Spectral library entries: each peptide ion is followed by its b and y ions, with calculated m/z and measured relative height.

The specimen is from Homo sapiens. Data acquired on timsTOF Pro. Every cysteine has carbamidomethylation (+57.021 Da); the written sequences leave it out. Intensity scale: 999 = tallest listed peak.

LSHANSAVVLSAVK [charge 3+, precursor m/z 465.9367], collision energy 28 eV
- (404.250, 999) y4
- (616.403, 507) y6
- (317.218, 474) y3
- (305.651, 418) b6(2+)
- (409.219, 409) b4
- (610.294, 409) b6
- (715.471, 335) y7
- (523.262, 329) b5
- (338.182, 326) b3
- (246.181, 296) y2
- (517.334, 293) y5
- (879.468, 205) b9
- (780.400, 172) b8
- (681.331, 95) b7

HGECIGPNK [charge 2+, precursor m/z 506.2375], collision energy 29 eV
- (597.245, 999) b5
- (324.130, 885) b3
- (874.409, 754) y8
- (358.208, 727) y3
- (484.161, 675) b4
- (415.230, 639) y4
- (688.345, 535) y6
- (817.387, 368) y7
- (654.266, 219) b6

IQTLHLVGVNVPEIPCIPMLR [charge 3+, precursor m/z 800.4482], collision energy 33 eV
- (700.898, 999) b13(2+)
- (500.278, 839) y8(2+)
- (443.736, 692) y7(2+)
- (538.317, 664) b10(2+)
- (706.425, 657) b6
- (1174.694, 629) b11
- (1225.643, 622) y10
- (516.296, 601) y4
- (587.851, 601) b11(2+)
- (1400.790, 538) b13
- (789.411, 510) y6
- (636.377, 433) b12(2+)
- (961.583, 426) b9
- (593.341, 363) b5
- (886.464, 300) y7
- (805.493, 280) b7
- (1594.844, 280) y14

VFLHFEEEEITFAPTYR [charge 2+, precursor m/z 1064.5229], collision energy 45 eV
- (1097.563, 999) y9
- (968.520, 623) y8
- (607.320, 607) y5
- (644.355, 559) b5
- (497.287, 536) b4
- (754.388, 448) y6
- (536.283, 431) y4
- (1160.526, 416) b9
- (1484.690, 408) y12
- (1031.483, 360) b8
- (902.441, 344) b7
- (855.436, 336) y7

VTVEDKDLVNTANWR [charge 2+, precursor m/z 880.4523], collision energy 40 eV
- (787.383, 999) b7
- (546.278, 924) y4
- (1331.670, 924) y11
- (672.356, 899) b6
- (1088.548, 861) y9
- (900.467, 837) b8
- (544.261, 812) b5
- (860.437, 437) y7
- (999.536, 275) b9

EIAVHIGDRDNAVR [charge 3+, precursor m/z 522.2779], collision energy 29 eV
- (661.850, 999) y12(2+)
- (508.268, 800) y9(2+)
- (418.219, 658) b8(2+)
- (576.797, 595) y10(2+)
- (626.331, 536) y11(2+)
- (451.726, 466) y8(2+)
- (365.701, 411) y6(2+)
- (1015.528, 389) y9
- (718.392, 375) y13(2+)
- (574.294, 371) y5
- (345.224, 294) y3
- (243.134, 283) b2
- (314.171, 279) b3
- (459.267, 228) y4
- (663.382, 187) b6
- (845.422, 184) y7

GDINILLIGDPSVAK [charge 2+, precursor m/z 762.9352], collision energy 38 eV
- (673.352, 999) y7
- (501.303, 798) y5
- (626.351, 668) b6
- (1012.604, 661) y10
- (786.436, 604) y8
- (899.520, 589) y9
- (400.183, 568) b4
- (513.267, 560) b5
- (218.150, 446) y2
- (909.540, 446) b9
- (616.330, 395) y6
- (1024.567, 367) b10
- (404.250, 359) y4
- (739.435, 359) b7
- (1125.688, 273) y11
- (286.140, 244) b3
- (852.519, 216) b8